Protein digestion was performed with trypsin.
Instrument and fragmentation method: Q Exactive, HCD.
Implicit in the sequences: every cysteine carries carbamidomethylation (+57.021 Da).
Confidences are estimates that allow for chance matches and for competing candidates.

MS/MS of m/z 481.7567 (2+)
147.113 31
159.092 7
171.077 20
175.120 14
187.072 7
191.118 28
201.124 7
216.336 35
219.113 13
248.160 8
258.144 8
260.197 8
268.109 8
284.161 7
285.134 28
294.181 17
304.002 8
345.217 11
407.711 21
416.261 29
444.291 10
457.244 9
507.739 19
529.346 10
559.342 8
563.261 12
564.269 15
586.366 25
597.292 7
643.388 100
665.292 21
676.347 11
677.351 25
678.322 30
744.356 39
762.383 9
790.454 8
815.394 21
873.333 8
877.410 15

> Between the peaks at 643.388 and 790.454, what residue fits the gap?
Gap: 147.066 | Match: phenylalanine (F) | Residue mass: 147.068

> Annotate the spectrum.
175.120  y1
416.261  y4
529.346  y5
586.366  y6
643.388  y7
790.454  y8

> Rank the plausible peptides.
DGFGGLAVAR - very high, 99%

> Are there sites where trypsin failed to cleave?
No.

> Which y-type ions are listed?
y1, y4, y5, y6, y7 and y8.